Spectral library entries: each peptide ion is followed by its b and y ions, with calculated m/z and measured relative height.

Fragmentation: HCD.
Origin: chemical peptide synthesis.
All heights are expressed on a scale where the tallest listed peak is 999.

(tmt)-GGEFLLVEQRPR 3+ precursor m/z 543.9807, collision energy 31
175.119 230 y1
272.172 250 y2
278.669 999 y4^2
343.191 60 y5^2
344.213 20 b2
392.725 110 y6^2
428.273 50 y3
449.267 110 y7^2
473.256 290 b3
556.331 140 y4
579.343 150 y9^2
620.324 669 b4
672.375 50 y11^2
679.885 230 b10^2
685.374 170 y5
728.411 170 b11^2
733.408 679 b5
784.442 130 y6
846.492 370 b6
897.526 50 y7
945.561 60 b7
1074.603 150 b8

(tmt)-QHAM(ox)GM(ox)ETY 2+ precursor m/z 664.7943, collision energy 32
182.081 150 y1
283.129 230 y2
357.184 210 b4^2
358.229 180 b1
385.694 629 b5^2
412.171 30 y3
459.212 749 b6^2
495.288 490 b2
523.733 999 b7^2
559.207 10 y4
566.325 539 b3
574.257 480 b8^2
616.228 20 y5
713.360 360 b4
763.264 20 y6
770.382 130 b5
834.301 20 y7
917.417 100 b6
971.360 10 y8
1046.460 80 b7

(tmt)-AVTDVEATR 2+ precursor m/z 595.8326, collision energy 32
175.119 549 y1
276.167 60 y2
301.207 460 b1
347.204 589 y3
400.276 260 b2
476.246 50 y4
501.323 90 b3
575.315 999 y5
616.350 989 b4
690.342 40 y6
715.419 210 b5
791.389 120 y7
844.461 340 b6
890.458 150 y8
915.498 160 b7
1016.546 70 b8

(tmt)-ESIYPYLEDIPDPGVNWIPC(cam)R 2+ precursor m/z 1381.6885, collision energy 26
175.119 20 y1
359.213 50 b1
432.202 200 y3
446.245 30 b2
545.286 30 y4
559.329 140 b3
722.392 350 b4
731.366 20 y5
819.445 10 b5
845.409 30 y6
982.508 30 b6
1095.592 40 b7
1098.551 999 y9
1224.635 40 b8
1310.631 140 y11
1339.662 200 b9
1423.715 120 y12
1452.746 120 b10
1664.826 290 b12

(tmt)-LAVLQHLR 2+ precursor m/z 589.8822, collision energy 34
175.119 999 y1
288.203 130 y2
343.254 629 b1
414.291 350 b2
425.262 120 y3
446.284 579 b6^2
502.826 280 b7^2
513.360 350 b3
553.320 110 y4
626.444 330 b4
666.405 160 y5
754.502 639 b5
765.473 180 y6
836.510 549 y7
891.561 210 b6
1004.645 160 b7

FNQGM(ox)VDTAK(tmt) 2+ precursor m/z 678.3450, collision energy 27
262.119 210 b2
376.276 410 y1
390.177 200 b3
447.313 320 y2
455.249 40 y6^2
547.789 519 y8^2
548.361 410 y3
594.234 170 b5
604.811 180 y9^2
663.387 999 y4
693.302 130 b6
762.456 619 y5
808.329 80 b7
909.491 170 y6
966.513 609 y7
980.414 40 b9
1094.571 90 y8

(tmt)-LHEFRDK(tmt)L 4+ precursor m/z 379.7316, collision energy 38
132.102 40 y1
240.660 180 b2^2
304.847 20 b5^3
305.182 110 b3^2
343.189 40 b6^3
343.254 999 b1
378.716 30 b4^2
380.748 40 y4^2
391.891 70 y7^3
454.282 440 y5^2
480.313 260 b2
489.360 160 y2
514.280 50 b6^2
518.803 400 y6^2
587.333 100 y7^2
604.387 120 y3
609.356 70 b3

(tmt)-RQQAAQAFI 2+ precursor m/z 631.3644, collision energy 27
132.102 20 y1
279.170 160 y2
350.207 20 y3
357.216 20 b4^2
386.271 30 b1
392.735 40 b5^2
456.764 280 b6^2
492.283 649 b7^2
514.330 10 b2
565.817 999 b8^2
642.388 20 b3
713.426 20 b4
784.463 40 b5
912.521 60 b6
983.558 70 b7
1130.627 20 b8

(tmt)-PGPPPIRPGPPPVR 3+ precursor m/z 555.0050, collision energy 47
175.119 769 y1
186.124 30 y3^2
283.176 40 y5^2
371.240 40 y3
384.244 999 b2
468.293 70 y4
472.798 80 b7^2
481.297 100 b3
521.324 50 b8^2
549.835 869 b9^2
565.346 100 y5
591.859 50 y11^2
598.361 30 b10^2
622.367 170 y6
640.385 50 y12^2
719.420 390 y7
788.487 40 b6